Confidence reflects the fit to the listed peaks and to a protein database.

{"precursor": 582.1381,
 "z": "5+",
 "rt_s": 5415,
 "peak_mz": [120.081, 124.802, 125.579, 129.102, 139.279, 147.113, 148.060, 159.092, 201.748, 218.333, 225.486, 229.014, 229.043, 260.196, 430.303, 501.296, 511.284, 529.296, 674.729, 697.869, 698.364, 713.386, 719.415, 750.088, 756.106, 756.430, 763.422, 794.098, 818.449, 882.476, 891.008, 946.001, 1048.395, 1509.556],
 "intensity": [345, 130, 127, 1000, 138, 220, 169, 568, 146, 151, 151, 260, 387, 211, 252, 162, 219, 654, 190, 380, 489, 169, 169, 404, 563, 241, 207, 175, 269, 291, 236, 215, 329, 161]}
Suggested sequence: KEATVIQDLKTELLQRPGIEDVAVLK [90%]
Calculated monoisotopic mass: 2905.6488 Da
Mass error: +1.8 ppm
Share of listed intensity explained: 32%
Bond coverage: 7 of 25
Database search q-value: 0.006
Protein match: Early endosome antigen 1 (EEA1, Q15075)
Location: 202-227
Stretches of unproven order: K1-V5, I6-D8, L9-K10, T11-L13, L14-V22, A23-V24
Ion assignments: y_1 = 147.113, y_2 = 260.196, y_4 = 430.303, y_13 2+ = 719.415, y_16 2+ = 891.008, y_18 3+ = 674.729, b_5 = 529.296, y_1-H2O = 129.102, b_5-H2O = 511.284

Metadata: The material is from Homo sapiens. Conditions of this sample: material: frontal cortex; clinical group: Alzheimer's disease. Proteins were subjected to digestion with Lys-N. The mass spectrometer used was Orbitrap Eclipse, with HCD as the fragmentation method.